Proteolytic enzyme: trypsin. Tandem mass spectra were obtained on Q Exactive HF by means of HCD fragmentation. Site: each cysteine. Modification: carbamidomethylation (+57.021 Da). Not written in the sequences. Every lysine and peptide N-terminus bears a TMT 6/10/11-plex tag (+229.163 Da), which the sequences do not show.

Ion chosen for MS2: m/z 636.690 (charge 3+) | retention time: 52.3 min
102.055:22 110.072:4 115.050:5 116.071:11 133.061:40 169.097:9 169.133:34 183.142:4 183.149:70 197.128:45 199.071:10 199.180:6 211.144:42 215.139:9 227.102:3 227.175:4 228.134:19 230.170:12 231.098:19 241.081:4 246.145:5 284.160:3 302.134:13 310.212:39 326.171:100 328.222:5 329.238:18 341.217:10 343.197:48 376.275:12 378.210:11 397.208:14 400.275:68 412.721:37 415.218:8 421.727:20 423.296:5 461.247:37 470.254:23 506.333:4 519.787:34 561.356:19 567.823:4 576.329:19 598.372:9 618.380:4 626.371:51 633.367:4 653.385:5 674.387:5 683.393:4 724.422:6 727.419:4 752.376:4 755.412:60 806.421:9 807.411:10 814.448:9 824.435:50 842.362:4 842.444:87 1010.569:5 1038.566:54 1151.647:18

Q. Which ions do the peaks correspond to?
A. 133.06 (y1); 246.15 (y2); 343.20 (y3); 329.24 (b1); 400.28 (b2); 626.37 (b4); 755.41 (b5); 842.44 (b6); 1038.57 (b8); 1151.65 (b9); 115.05 (y1-H2O); 228.13 (y2-H2O); 326.17 (y3-NH3); 397.21 (y4-NH3); 824.44 (b6-H2O); 598.37 (a4); 727.42 (a5); 814.45 (a6); 1010.57 (a8); 169.10 (internal AP); 169.13 (internal PV-CO); 183.15 (internal PL-CO); 197.13 (internal PV); 199.18 (internal LL-CO); 211.14 (internal PL); 215.14 (internal LT); 227.10 (internal PE); 227.18 (internal LL); 231.10 (internal TE); 284.16 (internal SPV); 302.13 (internal TEA); 310.21 (internal PVL); 328.22 (internal LLT); 415.22 (internal LTEA); 423.30 (internal PVLL); 653.39 (internal PVLLTE); 102.06 (E immonium); 230.17 (tag ion)

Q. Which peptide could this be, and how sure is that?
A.
1. VAPEESPVLLTEAPLN [0.99]